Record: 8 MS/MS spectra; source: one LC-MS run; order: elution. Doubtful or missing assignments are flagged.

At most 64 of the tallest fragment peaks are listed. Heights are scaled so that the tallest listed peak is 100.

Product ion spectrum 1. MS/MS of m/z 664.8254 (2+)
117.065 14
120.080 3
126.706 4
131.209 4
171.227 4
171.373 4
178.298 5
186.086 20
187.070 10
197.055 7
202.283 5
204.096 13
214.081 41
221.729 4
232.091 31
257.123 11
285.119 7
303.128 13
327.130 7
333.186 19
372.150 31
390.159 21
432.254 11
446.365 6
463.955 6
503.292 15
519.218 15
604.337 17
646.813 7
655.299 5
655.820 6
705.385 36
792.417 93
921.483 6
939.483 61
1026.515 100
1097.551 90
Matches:
  [+57.0215]-SSASFSTTAVSAR - leaning, 75%
  anything else - doubtful, 25%
Annotation:
117.065 14 a1
120.080 3 imm. F
126.706 4 unassigned
131.209 4 unassigned
171.227 4 unassigned
171.373 4 unassigned
178.298 5 unassigned
186.086 20 unassigned
187.070 10 unassigned
197.055 7 unassigned
202.283 5 unassigned
204.096 13 a2
214.081 41 b2-H2O
221.729 4 unassigned
232.091 31 b2
257.123 11 unassigned
285.119 7 b3-H2O
303.128 13 b3
327.130 7 unassigned
333.186 19 y3
372.150 31 b4-H2O
390.159 21 b4
432.254 11 y4
446.365 6 unassigned
463.955 6 unassigned
503.292 15 y5
519.218 15 b5-H2O
604.337 17 y6
646.813 7 unassigned
655.299 5 unassigned
655.820 6 precursor-H2O^2
705.385 36 y7
792.417 93 y8
921.483 6 unassigned
939.483 61 y9
1026.515 100 y10
1097.551 90 y11

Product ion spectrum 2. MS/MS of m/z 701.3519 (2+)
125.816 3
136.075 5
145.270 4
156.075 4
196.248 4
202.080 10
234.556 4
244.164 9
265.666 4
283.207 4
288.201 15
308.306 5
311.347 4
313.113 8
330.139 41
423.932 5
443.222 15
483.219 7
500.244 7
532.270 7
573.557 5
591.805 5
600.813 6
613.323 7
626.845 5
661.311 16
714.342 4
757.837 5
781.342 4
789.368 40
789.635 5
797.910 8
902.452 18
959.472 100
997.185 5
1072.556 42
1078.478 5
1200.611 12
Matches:
  [+57.0215]-SGQLGIQEEDLR - leaning, 70%
  anything else - doubtful, 30%
Annotation:
125.816 3 unassigned
136.075 5 unassigned
145.270 4 unassigned
156.075 4 unassigned
196.248 4 unassigned
202.080 10 b2
234.556 4 unassigned
244.164 9 unassigned
265.666 4 unassigned
283.207 4 unassigned
288.201 15 y2
308.306 5 unassigned
311.347 4 unassigned
313.113 8 b3-NH3
330.139 41 b3
423.932 5 unassigned
443.222 15 b4
483.219 7 b5-NH3
500.244 7 b5
532.270 7 y4
573.557 5 unassigned
591.805 5 y10-H2O^2
600.813 6 y10^2
613.323 7 b6
626.845 5 unassigned
661.311 16 y5
714.342 4 unassigned
757.837 5 unassigned
781.342 4 unassigned
789.368 40 y6
789.635 5 unassigned
797.910 8 unassigned
902.452 18 y7
959.472 100 y8
997.185 5 unassigned
1072.556 42 y9
1078.478 5 unassigned
1200.611 12 y10

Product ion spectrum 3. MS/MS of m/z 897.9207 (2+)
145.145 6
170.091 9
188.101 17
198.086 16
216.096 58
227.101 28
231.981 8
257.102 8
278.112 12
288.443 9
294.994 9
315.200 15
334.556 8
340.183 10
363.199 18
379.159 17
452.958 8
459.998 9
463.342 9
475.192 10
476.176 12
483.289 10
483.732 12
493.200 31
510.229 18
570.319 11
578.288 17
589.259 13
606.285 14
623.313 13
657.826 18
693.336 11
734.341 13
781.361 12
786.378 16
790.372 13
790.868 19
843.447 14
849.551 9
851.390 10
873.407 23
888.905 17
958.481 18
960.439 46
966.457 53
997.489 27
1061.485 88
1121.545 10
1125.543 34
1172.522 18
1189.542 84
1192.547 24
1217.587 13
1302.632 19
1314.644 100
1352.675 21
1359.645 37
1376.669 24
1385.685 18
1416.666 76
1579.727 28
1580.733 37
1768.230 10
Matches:
  [+57.0215]-SAYGGLQTSSYLM[+15.9949]STR - leaning, 65%
  anything else - doubtful, 35%
Annotation:
145.145 6 unassigned
170.091 9 unassigned
188.101 17 a2
198.086 16 b2-H2O
216.096 58 b2
227.101 28 unassigned
231.981 8 unassigned
257.102 8 unassigned
278.112 12 YGG internal
288.443 9 unassigned
294.994 9 unassigned
315.200 15 unassigned
334.556 8 unassigned
340.183 10 unassigned
363.199 18 y3
379.159 17 b3
452.958 8 unassigned
459.998 9 unassigned
463.342 9 unassigned
475.192 10 b5-H2O
476.176 12 unassigned
483.289 10 unassigned
483.732 12 unassigned
493.200 31 b5
510.229 18 y4
570.319 11 unassigned
578.288 17 a6
589.259 13 unassigned
606.285 14 b6
623.313 13 y5
657.826 18 unassigned
693.336 11 unassigned
734.341 13 b7
781.361 12 y14-H2O^2
786.378 16 y6
790.372 13 y14^2
790.868 19 y14^2 isotope
843.447 14 unassigned
849.551 9 unassigned
851.390 10 unassigned
873.407 23 y7
888.905 17 precursor-H2O^2
958.481 18 unassigned
960.439 46 y8
966.457 53 unassigned
997.489 27 y9-CH4SO
1061.485 88 y9
1121.545 10 unassigned
1125.543 34 y10-CH4SO
1172.522 18 b11
1189.542 84 y10
1192.547 24 unassigned
1217.587 13 unassigned
1302.632 19 y11
1314.644 100 unassigned
1352.675 21 y13-CH4SO
1359.645 37 y12
1376.669 24 unassigned
1385.685 18 unassigned
1416.666 76 y13
1579.727 28 y14
1580.733 37 y14 isotope
1768.230 10 unassigned

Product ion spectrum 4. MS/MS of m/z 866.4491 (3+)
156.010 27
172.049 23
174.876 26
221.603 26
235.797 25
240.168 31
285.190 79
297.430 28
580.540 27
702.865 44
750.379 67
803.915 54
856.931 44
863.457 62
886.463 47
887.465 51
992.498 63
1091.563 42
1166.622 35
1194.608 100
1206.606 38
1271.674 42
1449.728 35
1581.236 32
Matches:
  [+57.0215]-VKPVFEEPPNPTNVEISLQQM[+15.9949]K - doubtful, 25%
  VK[+57.0215]PVFEEPPNPTNVEISLQQM[+15.9949]K - doubtful, 10%
  anything else - leaning, 65%
The fragments leave the site open.
Annotation, assuming the first:
156.010 27 unassigned
172.049 23 unassigned
174.876 26 unassigned
221.603 26 unassigned
235.797 25 unassigned
240.168 31 unassigned
285.190 79 b2
297.430 28 unassigned
580.540 27 unassigned
702.865 44 unassigned
750.379 67 y6
803.915 54 unassigned
856.931 44 unassigned
863.457 62 y7
886.463 47 b7
887.465 51 b7 isotope
992.498 63 y8
1091.563 42 y9
1166.622 35 unassigned
1194.608 100 b10
1206.606 38 unassigned
1271.674 42 unassigned
1449.728 35 unassigned
1581.236 32 unassigned

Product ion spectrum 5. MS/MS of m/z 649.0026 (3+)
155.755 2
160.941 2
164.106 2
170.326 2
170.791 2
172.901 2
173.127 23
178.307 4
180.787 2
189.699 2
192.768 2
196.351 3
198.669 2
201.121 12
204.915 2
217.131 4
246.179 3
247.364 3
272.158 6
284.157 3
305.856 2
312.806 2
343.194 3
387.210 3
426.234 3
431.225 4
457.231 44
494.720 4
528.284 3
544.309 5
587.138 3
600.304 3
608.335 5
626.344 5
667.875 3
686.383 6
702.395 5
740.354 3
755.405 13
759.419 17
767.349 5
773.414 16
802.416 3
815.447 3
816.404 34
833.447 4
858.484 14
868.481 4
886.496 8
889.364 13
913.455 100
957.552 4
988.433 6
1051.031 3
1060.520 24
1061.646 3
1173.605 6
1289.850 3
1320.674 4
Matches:
  [+57.0215]-M[+15.9949]QINAEEVVVGDLVEVK - tentative, 40%
  anything else - tentative, 60%
Annotation:
155.755 2 unassigned
160.941 2 unassigned
164.106 2 unassigned
170.326 2 unassigned
170.791 2 unassigned
172.901 2 unassigned
173.127 23 unassigned
178.307 4 unassigned
180.787 2 unassigned
189.699 2 unassigned
192.768 2 unassigned
196.351 3 unassigned
198.669 2 unassigned
201.121 12 unassigned
204.915 2 unassigned
217.131 4 unassigned
246.179 3 y2
247.364 3 unassigned
272.158 6 unassigned
284.157 3 unassigned
305.856 2 unassigned
312.806 2 unassigned
343.194 3 unassigned
387.210 3 unassigned
426.234 3 unassigned
431.225 4 unassigned
457.231 44 unassigned
494.720 4 unassigned
528.284 3 unassigned
544.309 5 unassigned
587.138 3 unassigned
600.304 3 unassigned
608.335 5 unassigned
626.344 5 unassigned
667.875 3 unassigned
686.383 6 unassigned
702.395 5 y6
740.354 3 unassigned
755.405 13 unassigned
759.419 17 y7
767.349 5 unassigned
773.414 16 unassigned
802.416 3 unassigned
815.447 3 unassigned
816.404 34 unassigned
833.447 4 unassigned
858.484 14 y8
868.481 4 unassigned
886.496 8 unassigned
889.364 13 b7
913.455 100 unassigned
957.552 4 y9
988.433 6 b8
1051.031 3 unassigned
1060.520 24 unassigned
1061.646 3 unassigned
1173.605 6 unassigned
1289.850 3 unassigned
1320.674 4 unassigned

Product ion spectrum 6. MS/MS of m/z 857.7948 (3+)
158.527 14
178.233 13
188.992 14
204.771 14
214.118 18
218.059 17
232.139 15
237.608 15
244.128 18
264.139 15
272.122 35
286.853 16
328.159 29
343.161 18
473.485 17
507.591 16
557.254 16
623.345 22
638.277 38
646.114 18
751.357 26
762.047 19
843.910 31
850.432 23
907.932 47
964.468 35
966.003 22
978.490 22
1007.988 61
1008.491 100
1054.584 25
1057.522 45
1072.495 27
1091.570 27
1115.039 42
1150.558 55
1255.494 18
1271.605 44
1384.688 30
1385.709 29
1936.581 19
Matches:
  [+57.0215]-VGNLTVVGKEPESILQVLSQM[+15.9949]EK - doubtful, 35%
  anything else - leaning, 65%
Annotation:
158.527 14 unassigned
178.233 13 unassigned
188.992 14 unassigned
204.771 14 unassigned
214.118 18 b2
218.059 17 unassigned
232.139 15 unassigned
237.608 15 unassigned
244.128 18 unassigned
264.139 15 unassigned
272.122 35 unassigned
286.853 16 unassigned
328.159 29 b3
343.161 18 unassigned
473.485 17 unassigned
507.591 16 unassigned
557.254 16 unassigned
623.345 22 b6-H2O
638.277 38 y5
646.114 18 unassigned
751.357 26 y6
762.047 19 unassigned
843.910 31 unassigned
850.432 23 y7
907.932 47 unassigned
964.468 35 unassigned
966.003 22 y17^2
978.490 22 y8
1007.988 61 unassigned
1008.491 100 unassigned
1054.584 25 b10
1057.522 45 unassigned
1072.495 27 unassigned
1091.570 27 y9
1115.039 42 unassigned
1150.558 55 unassigned
1255.494 18 unassigned
1271.605 44 unassigned
1384.688 30 unassigned
1385.709 29 unassigned
1936.581 19 unassigned

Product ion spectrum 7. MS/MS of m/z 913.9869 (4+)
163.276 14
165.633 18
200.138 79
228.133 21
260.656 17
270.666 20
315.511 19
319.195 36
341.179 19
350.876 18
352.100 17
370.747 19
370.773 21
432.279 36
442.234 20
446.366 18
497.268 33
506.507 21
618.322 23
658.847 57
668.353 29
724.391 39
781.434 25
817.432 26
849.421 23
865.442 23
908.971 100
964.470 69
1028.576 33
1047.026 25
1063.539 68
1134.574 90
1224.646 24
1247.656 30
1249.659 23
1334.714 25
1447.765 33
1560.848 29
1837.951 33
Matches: not identified

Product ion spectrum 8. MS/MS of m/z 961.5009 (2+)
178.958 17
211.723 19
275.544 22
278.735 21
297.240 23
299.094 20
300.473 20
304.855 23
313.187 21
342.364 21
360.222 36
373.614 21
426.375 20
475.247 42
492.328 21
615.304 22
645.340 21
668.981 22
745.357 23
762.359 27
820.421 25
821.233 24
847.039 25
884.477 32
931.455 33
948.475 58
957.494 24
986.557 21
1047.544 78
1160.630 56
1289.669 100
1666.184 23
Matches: none found

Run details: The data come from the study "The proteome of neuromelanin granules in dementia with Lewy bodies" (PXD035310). The sample was taken from Homo sapiens. Exploratory study of the proteome of neuromelanin granules and the surrounding substantia nigra tissue, isolated by laser microdissection from post-mortem brains of dementia with Lewy bodies cases and healthy controls. Global label-free data-dependent proteomics was validated by targeted parallel reaction monitoring. Proteins were subjected to digestion with trypsin. Instrument: Orbitrap Fusion Lumos (fragmentation by HCD).